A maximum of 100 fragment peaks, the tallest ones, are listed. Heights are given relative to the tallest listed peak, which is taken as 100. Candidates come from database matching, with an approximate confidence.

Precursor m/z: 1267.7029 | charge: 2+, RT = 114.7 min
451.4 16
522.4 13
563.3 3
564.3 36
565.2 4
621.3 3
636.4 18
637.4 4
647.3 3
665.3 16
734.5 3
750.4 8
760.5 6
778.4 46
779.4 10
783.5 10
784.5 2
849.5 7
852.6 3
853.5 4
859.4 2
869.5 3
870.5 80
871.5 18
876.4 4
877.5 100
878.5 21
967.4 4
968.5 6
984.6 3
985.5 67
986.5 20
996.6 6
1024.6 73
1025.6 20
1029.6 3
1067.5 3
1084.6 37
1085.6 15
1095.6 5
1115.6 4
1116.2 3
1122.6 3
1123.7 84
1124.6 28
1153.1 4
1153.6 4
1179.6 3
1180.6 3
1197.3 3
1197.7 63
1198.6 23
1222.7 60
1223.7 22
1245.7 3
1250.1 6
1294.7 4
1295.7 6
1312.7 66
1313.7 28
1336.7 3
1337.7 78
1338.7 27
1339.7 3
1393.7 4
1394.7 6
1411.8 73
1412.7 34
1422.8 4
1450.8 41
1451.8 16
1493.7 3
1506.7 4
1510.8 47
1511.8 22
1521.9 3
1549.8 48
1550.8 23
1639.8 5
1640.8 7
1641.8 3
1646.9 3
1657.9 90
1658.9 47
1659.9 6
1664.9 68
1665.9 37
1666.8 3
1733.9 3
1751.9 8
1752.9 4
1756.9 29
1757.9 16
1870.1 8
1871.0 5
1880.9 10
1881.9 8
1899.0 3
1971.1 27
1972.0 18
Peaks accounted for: 451.4 y1 +K[TMTpro]; 522.4 y2 +A; 636.4 y3 +N; 783.5 y4 +F; 870.5 y5 +S; 985.5 y6 +D; 1084.6 y7 +V; 1197.7 y8 +L; 1312.7 y9 +D; 1411.8 y10 +V; 1510.8 y11 +V; 1657.9 y12 +F; 1756.9 y13 +V; 1870.1 y14 +L; 1971.1 y15 +T; 564.3 b3 +[TMTpro]-GSD; 665.3 b4 +T; 778.4 b5 +L; 877.5 b6 +V; 1024.6 b7 +F; 1123.7 b8 +V; 1222.7 b9 +V; 1337.7 b10 +D; 1450.8 b11 +L; 1549.8 b12 +V; 1664.9 b13 +D; 1751.9 b14 +S; 1899.0 b15 +F; 852.6 y5-H2O; 853.5 y5-NH3; 967.4 y6-H2O; 968.5 y6-NH3; 1067.5 y7-NH3; 1179.6 y8-H2O; 1294.7 y9-H2O; 1295.7 y9-NH3; 1393.7 y10-H2O; 1394.7 y10-NH3; 1493.7 y11-NH3; 1639.8 y12-H2O; 1640.8 y12-NH3; 647.3 b4-H2O; 760.5 b5-H2O; 859.4 b6-H2O; 1646.9 b13-H2O; 1733.9 b14-H2O; 1880.9 b15-H2O; 750.4 a5; 849.5 a6; 996.6 a7; 1095.6 a8; 1422.8 a11; 1521.9 a12; 565.2 b3 13C; 779.4 b5 13C; 784.5 y4 13C; 871.5 y5 13C; 878.5 b6 13C; 986.5 y6 13C; 1025.6 b7 13C; 1085.6 y7 13C; 1124.6 b8 13C; 1198.6 y8 13C; 1223.7 b9 13C; 1313.7 y9 13C; 1338.7 b10 13C; 1412.7 y10 13C; 1451.8 b11 13C; 1511.8 y11 13C; 1550.8 b12 13C; 1641.8 y12-NH3 13C; 1658.9 y12 13C; 1665.9 b13 13C; 1752.9 b14 13C; 1757.9 y13 13C; 1881.9 b15-H2O 13C; 1972.0 y15 13C
Rank 1: [TMTpro]-GSDTLVFVVDLVDSFNAK[TMTpro] (near certain, 99%)
Modified residues: a TMTpro tag on the N-terminus and a TMTpro tag on K18
Error: -0.5 ppm
Cleavages seen: 15 of 17
Neutral mass: 2533.391 Da

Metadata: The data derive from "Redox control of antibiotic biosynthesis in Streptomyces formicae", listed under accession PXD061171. Origin (species): Streptomyces formicae. Experimental condition: material: whole-cell biomass; medium: SFM agar; time: 5 days growth. Digestion enzyme: trypsin. Instrument: Orbitrap Eclipse, CID. Fragment m/z values are accurate only to about 0.5.